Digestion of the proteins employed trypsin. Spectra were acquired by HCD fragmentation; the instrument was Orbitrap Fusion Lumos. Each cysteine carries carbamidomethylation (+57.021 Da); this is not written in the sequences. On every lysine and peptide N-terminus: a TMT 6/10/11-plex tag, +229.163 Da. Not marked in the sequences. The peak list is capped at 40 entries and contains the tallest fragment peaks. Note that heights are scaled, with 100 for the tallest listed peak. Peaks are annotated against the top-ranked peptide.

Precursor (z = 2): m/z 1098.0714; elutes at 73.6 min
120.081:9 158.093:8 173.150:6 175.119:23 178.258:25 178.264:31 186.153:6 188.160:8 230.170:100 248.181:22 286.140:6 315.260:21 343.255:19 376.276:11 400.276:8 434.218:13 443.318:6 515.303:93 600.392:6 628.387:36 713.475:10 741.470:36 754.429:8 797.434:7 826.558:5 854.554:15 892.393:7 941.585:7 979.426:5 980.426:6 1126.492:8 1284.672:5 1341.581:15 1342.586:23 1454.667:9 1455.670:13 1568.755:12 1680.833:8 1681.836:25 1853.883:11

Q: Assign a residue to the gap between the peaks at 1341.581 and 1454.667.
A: Spacing 113.086 -> leucine or isoleucine (L/I), residue mass 113.084.

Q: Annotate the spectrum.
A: {"175.119": "y1 +R", "434.218": "y3 +QM", "892.393": "y8", "979.426": "y9 +S", "1126.492": "y10 +F", "1341.581": "y12 +SQ", "1454.667": "y13 +I", "1680.833": "y15 +LL", "343.255": "b1 +L", "400.276": "b2 +G", "515.303": "b3 +D", "628.387": "b4 +L", "741.470": "b5 +L", "854.554": "b6 +I", "941.585": "b7 +S", "158.093": "y1-NH3", "315.260": "a1", "600.392": "a4", "713.475": "a5", "826.558": "a6", "286.140": "int GDL", "120.081": "immonium F", "230.170": "whole tag", "980.426": "y9 isotope", "1342.586": "y12 isotope", "1455.670": "y13 isotope"}

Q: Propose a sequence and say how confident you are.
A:
  LGDLLISQFSGSNAEQMR (confidence 99%)

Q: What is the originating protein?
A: Rho guanine nucleotide exchange factor 2 (Arhgef2, G3HGA3), residues 364 to 381.